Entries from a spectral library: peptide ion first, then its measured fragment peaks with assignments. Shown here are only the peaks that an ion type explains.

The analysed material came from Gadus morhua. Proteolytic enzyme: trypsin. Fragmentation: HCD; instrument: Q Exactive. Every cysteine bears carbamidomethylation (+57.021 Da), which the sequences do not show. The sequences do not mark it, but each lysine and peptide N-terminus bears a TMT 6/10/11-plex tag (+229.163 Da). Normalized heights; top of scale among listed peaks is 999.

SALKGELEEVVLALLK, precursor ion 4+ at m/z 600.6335
157.133 43 internal-AL-CO
185.128 34 internal-AL
185.165 16 internal-VL-CO
213.160 17 internal-VL
230.170 170 whole tag
259.092 23 internal-EE
376.275 629 y1
429.794 40 b4++
489.359 721 y2
522.826 185 b6++
579.368 162 b7++
602.443 385 y3
643.889 299 b8++
673.481 226 y4
708.411 999 b9++
748.939 16 b10-H2O++
757.945 650 b10++
758.446 659 b10++ isotope
786.565 101 y5
807.479 328 b11++
807.980 397 b11++ isotope
864.020 75 b12++
885.633 17 y6
899.538 20 b13++
Assignment confidence: 0.99